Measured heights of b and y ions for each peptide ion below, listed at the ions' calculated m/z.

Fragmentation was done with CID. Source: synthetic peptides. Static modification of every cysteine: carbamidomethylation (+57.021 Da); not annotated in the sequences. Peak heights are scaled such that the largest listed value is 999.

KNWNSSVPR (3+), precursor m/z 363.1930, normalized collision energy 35
[
| 272.137 | 999 | b4(2+)
| 272.172 | 999 | y2
| 371.240 | 481 | y3
| 315.653 | 406 | b5(2+)
| 458.272 | 398 | y4
| 408.704 | 345 | b7(2+)
| 273.156 | 166 | y5(2+)
| 543.267 | 80 | b4
| 545.304 | 49 | y5
| 175.119 | 43 | y1
| 136.589 | 41 | y2(2+)
| 630.299 | 38 | b5
| 229.640 | 35 | y4(2+)
| 717.331 | 34 | b6
| 330.177 | 30 | y6(2+)
| 186.124 | 27 | y3(2+)
| 243.145 | 25 | b2
| 423.217 | 21 | y7(2+)
| 480.238 | 16 | y8(2+)
| 429.224 | 15 | b3
| 215.116 | 14 | b3(2+)
| 457.230 | 12 | b8(2+)
| 359.169 | 5 | b6(2+)
| 816.400 | 5 | b7
| 659.347 | 1 | y6
]

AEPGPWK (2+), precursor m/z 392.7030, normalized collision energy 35
[
| 584.319 | 999 | y5
| 201.087 | 454 | b2
| 292.663 | 313 | y5(2+)
| 487.266 | 6 | y4
| 638.293 | 5 | b6
| 298.140 | 3 | b3
| 430.245 | 3 | y3
| 147.113 | 3 | y1
| 355.161 | 3 | b4
| 357.184 | 1 | y6(2+)
| 244.137 | 1 | y4(2+)
| 713.362 | 1 | y6
| 452.214 | 1 | b5
]

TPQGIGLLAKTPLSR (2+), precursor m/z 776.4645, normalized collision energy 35
[
| 1055.657 | 999 | y10
| 573.336 | 660 | y5
| 885.552 | 506 | y8
| 472.288 | 469 | y4
| 701.430 | 446 | y6
| 725.941 | 350 | y14(2+)
| 1225.763 | 272 | y12
| 677.414 | 252 | y13(2+)
| 613.385 | 220 | y12(2+)
| 998.636 | 188 | y9
| 979.594 | 167 | b10
| 1080.641 | 166 | b11
| 851.499 | 113 | b9
| 497.272 | 109 | b5
| 667.377 | 97 | b7
| 1168.741 | 82 | y11
| 384.188 | 75 | b4
| 1353.821 | 69 | y13
| 772.468 | 67 | y7
| 528.332 | 53 | y10(2+)
| 554.293 | 48 | b6
| 780.461 | 30 | b8
| 584.874 | 29 | y11(2+)
| 1377.810 | 29 | b14
| 1290.778 | 25 | b13
| 327.166 | 17 | b3
| 262.151 | 16 | y2
| 443.279 | 8 | y8(2+)
| 689.409 | 8 | b14(2+)
| 589.351 | 7 | b12(2+)
| 375.235 | 6 | y3
| 1177.694 | 5 | b12
| 490.300 | 3 | b10(2+)
| 1450.874 | 1 | y14
]

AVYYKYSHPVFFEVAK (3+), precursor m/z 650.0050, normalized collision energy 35
[
| 889.451 | 999 | y14(2+)
| 807.919 | 433 | y13(2+)
| 740.398 | 428 | y6
| 468.763 | 398 | y8(2+)
| 936.519 | 377 | y8
| 726.388 | 292 | y12(2+)
| 1012.489 | 286 | b8
| 816.398 | 115 | b13(2+)
| 662.340 | 115 | y11(2+)
| 839.466 | 97 | y7
| 506.748 | 81 | b8(2+)
| 865.932 | 78 | b14(2+)
| 875.430 | 63 | b7
| 334.176 | 62 | b3
| 901.451 | 60 | b15(2+)
| 604.809 | 54 | b10(2+)
| 497.239 | 52 | b4
| 317.218 | 42 | y3
| 537.293 | 38 | y9(2+)
| 625.334 | 29 | b5
| 580.809 | 28 | y10(2+)
| 788.398 | 26 | b6
| 1073.578 | 24 | y9
| 1323.673 | 21 | y11
| 1160.610 | 21 | y10
| 751.877 | 20 | b12(2+)
| 555.274 | 17 | b9(2+)
| 218.150 | 16 | y2
| 446.261 | 16 | y4
| 678.343 | 13 | b11(2+)
| 394.703 | 5 | b6(2+)
| 438.219 | 5 | b7(2+)
| 1631.789 | 5 | b13
| 1208.610 | 4 | b10
| 1451.768 | 2 | y12
| 1355.678 | 2 | b11
| 313.171 | 1 | b5(2+)
| 297.168 | 1 | y5(2+)
| 1614.832 | 1 | y13
| 1109.542 | 1 | b9
]

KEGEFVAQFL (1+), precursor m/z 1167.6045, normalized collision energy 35
[
| 1036.510 | 999 | b9
| 889.441 | 580 | b8
| 690.346 | 426 | b6
| 761.383 | 389 | b7
| 591.277 | 105 | b5
| 724.403 | 37 | y6
| 1039.510 | 34 | y9
| 444.209 | 32 | b4
| 910.467 | 19 | y8
| 853.445 | 15 | y7
| 478.266 | 12 | y4
| 407.229 | 7 | y3
| 577.334 | 4 | y5
]

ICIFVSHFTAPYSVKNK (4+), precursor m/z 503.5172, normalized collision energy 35
[
| 542.288 | 999 | y14(3+)
| 274.122 | 659 | b2
| 812.928 | 581 | y14(2+)
| 739.394 | 575 | y13(2+)
| 418.237 | 547 | y7(2+)
| 577.814 | 305 | y10(2+)
| 689.859 | 286 | y12(2+)
| 575.351 | 242 | y5
| 460.242 | 236 | y12(3+)
| 493.265 | 231 | y13(3+)
| 429.221 | 188 | b7(2+)
| 261.156 | 185 | y2
| 431.231 | 168 | y11(3+)
| 387.206 | 155 | b3
| 488.319 | 153 | y4
| 646.343 | 152 | y11(2+)
| 835.467 | 149 | y7
| 288.179 | 128 | y5(2+)
| 588.797 | 119 | b10(2+)
| 637.324 | 94 | b11(2+)
| 389.251 | 86 | y3
| 584.304 | 76 | b15(3+)
| 738.414 | 56 | y6
| 906.504 | 48 | y8
| 246.810 | 46 | y6(3+)
| 453.756 | 45 | y8(2+)
| 385.545 | 29 | y10(3+)
| 720.375 | 29 | b6
| 553.279 | 27 | b9(2+)
| 534.274 | 26 | b4
| 718.855 | 24 | b12(2+)
| 762.371 | 23 | b13(2+)
| 1007.552 | 18 | y9
| 302.840 | 17 | y8(3+)
| 147.113 | 15 | y1
| 336.522 | 13 | y9(3+)
| 857.434 | 12 | b7
| 1176.587 | 11 | b10
| 811.905 | 10 | b14(2+)
| 1154.620 | 6 | y10
| 279.161 | 5 | y7(3+)
| 195.129 | 5 | y3(2+)
| 1105.550 | 2 | b9
| 949.485 | 2 | y16(2+)
| 1624.848 | 2 | y14
]

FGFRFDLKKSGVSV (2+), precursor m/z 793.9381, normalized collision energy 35
[
| 691.883 | 999 | b12(2+)
| 691.893 | 999 | y12(2+)
| 770.362 | 462 | b6
| 1011.541 | 341 | b8
| 735.399 | 294 | b13(2+)
| 1139.636 | 250 | b9
| 817.514 | 172 | y8
| 576.335 | 165 | y6
| 883.446 | 141 | b7
| 613.838 | 117 | b10(2+)
| 570.322 | 77 | b9(2+)
| 704.430 | 51 | y7
| 642.348 | 50 | b11(2+)
| 508.267 | 35 | b4
| 1079.609 | 26 | y10
| 720.404 | 23 | y13(2+)
| 655.335 | 21 | b5
| 618.359 | 20 | y11(2+)
| 448.240 | 20 | y5
| 506.274 | 18 | b8(2+)
| 1226.668 | 15 | b10
| 932.541 | 10 | y9
| 1283.690 | 8 | b11
| 442.227 | 7 | b7(2+)
| 352.166 | 6 | b3
| 540.308 | 6 | y10(2+)
| 1382.758 | 4 | b12
| 1382.779 | 4 | y12
| 304.187 | 3 | y3
| 1235.711 | 2 | y11
| 409.261 | 1 | y8(2+)
| 361.208 | 1 | y4
| 1469.790 | 1 | b13
]

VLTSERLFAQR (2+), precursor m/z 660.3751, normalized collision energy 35
[
| 395.738 | 999 | y6(2+)
| 1145.631 | 856 | b10
| 634.367 | 808 | y5
| 521.283 | 466 | y4
| 946.536 | 445 | b8
| 1017.573 | 336 | b9
| 686.383 | 287 | b6
| 374.215 | 249 | y3
| 610.841 | 188 | y10(2+)
| 554.299 | 163 | y9(2+)
| 799.467 | 148 | b7
| 460.259 | 129 | y7(2+)
| 503.775 | 123 | y8(2+)
| 213.160 | 121 | b2
| 303.178 | 97 | y2
| 314.207 | 79 | b3
| 919.511 | 71 | y7
| 790.468 | 57 | y6
| 530.282 | 56 | b5
| 401.239 | 45 | b4
| 1107.591 | 43 | y9
| 573.319 | 42 | b10(2+)
| 400.237 | 37 | b7(2+)
| 473.771 | 27 | b8(2+)
| 509.290 | 24 | b9(2+)
| 1006.543 | 20 | y8
| 317.687 | 9 | y5(2+)
| 1220.675 | 2 | y10
]

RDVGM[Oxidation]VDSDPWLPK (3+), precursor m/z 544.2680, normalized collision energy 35
[
| 694.319 | 999 | b12(2+)
| 575.261 | 487 | b5
| 244.166 | 486 | y2
| 640.382 | 419 | y5
| 496.211 | 321 | b9(2+)
| 395.182 | 309 | b7(2+)
| 842.441 | 290 | y7
| 320.694 | 200 | y5(2+)
| 438.698 | 186 | b8(2+)
| 528.772 | 166 | y9(2+)
| 674.329 | 164 | b6
| 288.134 | 153 | b5(2+)
| 337.668 | 151 | b6(2+)
| 479.237 | 136 | y8(2+)
| 957.468 | 135 | y8
| 680.334 | 119 | y12(2+)
| 755.409 | 103 | y6
| 637.777 | 97 | b11(2+)
| 428.225 | 96 | b4
| 357.250 | 72 | y3
| 742.846 | 69 | b13(2+)
| 789.356 | 59 | b7
| 371.204 | 56 | b3
| 421.724 | 55 | y7(2+)
| 602.289 | 49 | y10(2+)
| 991.415 | 42 | b9
| 378.208 | 34 | y6(2+)
| 272.135 | 32 | b2
| 272.168 | 32 | y4(2+)
| 179.128 | 26 | y3(2+)
| 1056.536 | 25 | y9
| 737.848 | 24 | y13(2+)
| 876.388 | 13 | b8
| 186.106 | 12 | b3(2+)
| 214.616 | 8 | b4(2+)
| 1359.661 | 1 | y12
| 544.737 | 1 | b10(2+)
| 1274.547 | 1 | b11
]

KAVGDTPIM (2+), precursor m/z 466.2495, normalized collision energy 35
[
| 782.441 | 999 | b8
| 150.058 | 247 | y1
| 391.724 | 188 | b8(2+)
| 360.195 | 183 | y3
| 572.304 | 179 | b6
| 335.182 | 123 | b7(2+)
| 633.291 | 92 | y6
| 669.357 | 75 | b7
| 299.208 | 70 | b3
| 263.142 | 70 | y2
| 471.256 | 37 | b5
| 732.360 | 34 | y7
| 461.243 | 30 | y4
| 356.229 | 24 | b4
| 576.270 | 22 | y5
| 803.397 | 19 | y8
| 200.139 | 16 | b2
| 236.132 | 2 | b5(2+)
| 178.618 | 1 | b4(2+)
]

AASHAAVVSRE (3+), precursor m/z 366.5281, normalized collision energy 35
[
| 478.251 | 999 | y9(2+)
| 490.262 | 612 | y4
| 391.194 | 563 | y3
| 608.315 | 340 | b7
| 245.635 | 332 | y4(2+)
| 304.661 | 315 | b7(2+)
| 513.770 | 257 | y10(2+)
| 509.247 | 195 | b6
| 295.169 | 128 | y5(2+)
| 354.195 | 99 | b8(2+)
| 589.330 | 70 | y5
| 255.127 | 69 | b6(2+)
| 143.081 | 67 | b2
| 438.210 | 31 | b5
| 196.100 | 14 | y3(2+)
| 397.711 | 13 | b9(2+)
| 731.405 | 11 | y7
| 148.060 | 10 | y1
| 660.367 | 8 | y6
| 707.383 | 8 | b8
| 219.608 | 8 | b5(2+)
| 434.735 | 7 | y8(2+)
| 367.172 | 2 | b4
| 230.114 | 1 | b3
| 184.090 | 1 | b4(2+)
| 366.206 | 1 | y7(2+)
| 152.584 | 1 | y2(2+)
| 794.416 | 1 | b9
]

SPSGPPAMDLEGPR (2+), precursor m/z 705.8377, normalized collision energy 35
[
| 541.769 | 999 | y10(2+)
| 1082.482 | 334 | b11
| 1082.530 | 334 | y10
| 985.477 | 326 | y9
| 662.322 | 191 | y13(2+)
| 1139.504 | 181 | b12
| 1139.551 | 181 | y11
| 1226.583 | 177 | y12
| 571.320 | 169 | y5
| 329.146 | 131 | b4
| 329.193 | 131 | y3
| 817.387 | 126 | y7
| 686.347 | 113 | y6
| 613.795 | 98 | y12(2+)
| 840.356 | 92 | b9
| 570.279 | 79 | y11(2+)
| 888.424 | 59 | y8
| 493.242 | 38 | y9(2+)
| 594.288 | 35 | b7
| 458.236 | 32 | y4
| 272.124 | 26 | b3
| 272.172 | 26 | y2
| 426.198 | 23 | b5
| 725.329 | 17 | b8
| 953.440 | 13 | b10
| 523.251 | 12 | b6
| 1236.557 | 6 | b13
| 444.716 | 6 | y8(2+)
| 409.197 | 4 | y7(2+)
| 1323.636 | 1 | y13
]

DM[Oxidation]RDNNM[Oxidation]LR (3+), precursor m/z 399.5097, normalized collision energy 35
[
| 467.730 | 999 | y7(2+)
| 288.203 | 997 | y2
| 175.119 | 925 | y1
| 541.247 | 804 | y8(2+)
| 435.238 | 583 | y3
| 549.281 | 422 | y4
| 511.705 | 389 | b8(2+)
| 332.166 | 340 | y5(2+)
| 455.163 | 340 | b7(2+)
| 275.144 | 324 | y4(2+)
| 534.198 | 302 | b4
| 324.624 | 276 | b5(2+)
| 389.679 | 261 | y6(2+)
| 263.070 | 190 | b2
| 648.241 | 125 | b5
| 419.171 | 100 | b3
| 218.123 | 78 | y3(2+)
| 663.324 | 56 | y5
| 210.089 | 39 | b3(2+)
| 762.284 | 34 | b6
| 909.319 | 21 | b7
]